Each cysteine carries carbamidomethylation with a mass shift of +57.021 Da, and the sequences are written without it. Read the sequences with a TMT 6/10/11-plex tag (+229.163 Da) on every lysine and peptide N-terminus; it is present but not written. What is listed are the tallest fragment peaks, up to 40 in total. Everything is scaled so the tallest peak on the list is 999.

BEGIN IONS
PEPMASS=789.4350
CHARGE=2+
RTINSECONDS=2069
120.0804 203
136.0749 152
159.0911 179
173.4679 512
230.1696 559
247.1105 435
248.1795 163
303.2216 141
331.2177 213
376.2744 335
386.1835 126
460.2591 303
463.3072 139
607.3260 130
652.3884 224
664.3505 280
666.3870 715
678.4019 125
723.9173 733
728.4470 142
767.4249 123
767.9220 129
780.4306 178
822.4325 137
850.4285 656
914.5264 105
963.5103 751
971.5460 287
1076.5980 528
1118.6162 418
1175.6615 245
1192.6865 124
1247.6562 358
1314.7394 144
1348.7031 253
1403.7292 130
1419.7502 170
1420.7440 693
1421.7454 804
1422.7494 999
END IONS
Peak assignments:
247.1105: y2 +PM
728.4470: y6
914.5264: y7 +W
971.5460: y8 +G
1118.6162: y9 +F
1247.6562: y10 +E
331.2177: b1 +T
460.2591: b2 +E
607.3260: b3 +F
664.3505: b4 +G
850.4285: b5 +W
963.5103: b6 +L
1076.5980: b7 +L
1175.6615: b8 +V
666.3870: b9++ +R
386.1835: y3-NH3
1314.7394: b9-NH3
303.2216: a1
822.4325: a5
780.4306: precursor-H2O++
120.0804: imm F
159.0911: imm W
230.1696: tag ion
Peptide call: TEFGWLLVRPM
Confidence: secure
Modified residues: only the fixed ones; Mass error: -5.3 ppm; Backbone bonds with an ion: 9 of 10; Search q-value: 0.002; Observed mass: 1576.855 Da; Termini: one end was not made by the enzyme; Stretches of unproven order: P10-M11

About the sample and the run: Sample origin: Thermochaetoides thermophila. Conditions of this sample: strain: CGMCC 3.17990; material: mycelium; medium: CCM medium; time: 3 days growth; temperature: 30, 50 and 55 °C mixed in one TMT set; fraction: 10. Digested with trypsin. Instrument: Q Exactive Plus (fragmentation by HCD).